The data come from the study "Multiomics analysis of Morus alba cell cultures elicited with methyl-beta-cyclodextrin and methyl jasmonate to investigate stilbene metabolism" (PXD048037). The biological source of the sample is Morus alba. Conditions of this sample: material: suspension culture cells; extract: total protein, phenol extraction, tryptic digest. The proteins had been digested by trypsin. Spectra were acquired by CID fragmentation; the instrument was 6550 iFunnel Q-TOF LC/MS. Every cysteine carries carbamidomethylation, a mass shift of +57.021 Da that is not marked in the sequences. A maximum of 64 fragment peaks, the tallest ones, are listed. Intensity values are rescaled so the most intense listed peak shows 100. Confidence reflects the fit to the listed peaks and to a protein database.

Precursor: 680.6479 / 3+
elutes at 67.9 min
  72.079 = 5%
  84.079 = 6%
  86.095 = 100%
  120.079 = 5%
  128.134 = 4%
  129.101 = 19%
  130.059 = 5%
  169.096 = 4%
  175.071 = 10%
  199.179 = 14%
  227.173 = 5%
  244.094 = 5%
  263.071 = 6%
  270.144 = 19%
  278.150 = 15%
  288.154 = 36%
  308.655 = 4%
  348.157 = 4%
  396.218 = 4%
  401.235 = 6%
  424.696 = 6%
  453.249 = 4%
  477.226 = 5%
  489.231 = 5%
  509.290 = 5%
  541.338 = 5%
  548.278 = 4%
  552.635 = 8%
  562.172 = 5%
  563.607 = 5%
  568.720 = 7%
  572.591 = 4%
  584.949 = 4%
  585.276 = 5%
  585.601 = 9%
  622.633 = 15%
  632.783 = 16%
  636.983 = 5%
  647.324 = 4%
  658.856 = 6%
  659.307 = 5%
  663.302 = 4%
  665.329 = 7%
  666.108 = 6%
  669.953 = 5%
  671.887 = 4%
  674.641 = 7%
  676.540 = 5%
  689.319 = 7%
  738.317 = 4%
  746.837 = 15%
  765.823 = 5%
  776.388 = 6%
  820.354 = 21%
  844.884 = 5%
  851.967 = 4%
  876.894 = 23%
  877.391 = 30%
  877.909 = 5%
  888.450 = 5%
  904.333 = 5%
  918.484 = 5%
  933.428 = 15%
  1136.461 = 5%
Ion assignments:
* 86.095 = imm L/I
* 288.154 = b3
* 877.391 = y14(2+) M+1
* 876.894 = y14(2+)
* 820.354 = y13(2+)
* 270.144 = b3-H2O
* 129.101 = y1-H2O
* 632.783 = y10(2+)
* 278.150 = y2
* 746.837 = y12(2+)
* 933.428 = y15(2+)
* 199.179 = internal-IL-CO
* 175.071 = b2
* 674.641 = parent-H2O(3+)
* 689.319 = y11(2+)
* 263.071 = internal-M[+15.9949]D
* 401.235 = b4
* 776.388 = b7
* 1136.461 = y9
* 227.173 = internal-IL
* 548.278 = b5
* 738.317 = y12-NH3(2+)
* 663.302 = b6
Best match: SSILM[+15.9949]DIKPWDDETDMK
Probability correct: 99%
Could also be: none close
Chemical formula: C87H138N20O32S2; Theoretical neutral mass: 2038.9227 Da; Precursor mass error: -0.4 ppm; Matched intensity: 64%; Bonds covered: 8 of 16; Stretches of unproven order: P9-D15, M16-K17